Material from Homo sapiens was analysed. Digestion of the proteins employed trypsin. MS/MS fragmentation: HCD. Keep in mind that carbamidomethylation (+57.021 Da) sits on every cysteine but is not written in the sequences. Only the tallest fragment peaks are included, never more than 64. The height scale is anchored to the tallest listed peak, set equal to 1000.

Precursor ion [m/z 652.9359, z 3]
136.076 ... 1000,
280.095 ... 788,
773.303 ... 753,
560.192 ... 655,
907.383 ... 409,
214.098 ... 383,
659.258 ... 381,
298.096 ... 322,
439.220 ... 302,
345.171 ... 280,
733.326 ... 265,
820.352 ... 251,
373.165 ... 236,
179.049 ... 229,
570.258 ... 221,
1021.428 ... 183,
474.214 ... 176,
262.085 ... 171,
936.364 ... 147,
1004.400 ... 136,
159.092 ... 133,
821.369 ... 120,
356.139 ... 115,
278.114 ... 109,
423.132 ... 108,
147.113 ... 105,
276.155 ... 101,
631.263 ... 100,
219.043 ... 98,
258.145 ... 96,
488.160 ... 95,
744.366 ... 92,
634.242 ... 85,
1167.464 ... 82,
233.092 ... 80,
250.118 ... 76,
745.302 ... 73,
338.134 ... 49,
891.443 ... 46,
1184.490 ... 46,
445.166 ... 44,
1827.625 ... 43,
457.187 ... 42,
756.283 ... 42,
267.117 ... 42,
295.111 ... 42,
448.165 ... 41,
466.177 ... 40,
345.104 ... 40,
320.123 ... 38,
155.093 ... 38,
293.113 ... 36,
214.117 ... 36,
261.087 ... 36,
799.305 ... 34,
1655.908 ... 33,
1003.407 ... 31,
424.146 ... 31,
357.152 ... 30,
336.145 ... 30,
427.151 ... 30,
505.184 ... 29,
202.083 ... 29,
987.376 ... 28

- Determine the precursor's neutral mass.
  Take the m/z, subtract 1.00728, multiply what remains by 3, and you get 1955.786 Da.

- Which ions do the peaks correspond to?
  136.076 [immonium Y], 147.113 [y1], 202.083 [int NS], 214.117 [int VN], 250.118 [int NY-CO], 258.145 [y2-H2O], 267.117 [int YM-CO], 276.155 [y2], 278.114 [int NY], 293.113 [int YE], 295.111 [int YM], 298.096 [b2], 320.123 [int SSY-H2O], 338.134 [int SSY], 423.132 [int CFD], 427.151 [b3-H2O], 439.220 [y3], 445.166 [b3], 560.192 [b4], 570.258 [y4], 631.263 [a5], 659.258 [b5], 733.326 [y5], 756.283 [b6-NH3], 773.303 [b6], 820.352 [y6], 907.383 [y7], 936.364 [b7], 1004.400 [y8-NH3], 1021.428 [y8], 1167.464 [y9-NH3], 1184.490 [y9]

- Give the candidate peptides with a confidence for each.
  HCFDVNYNSSYMYEK [high]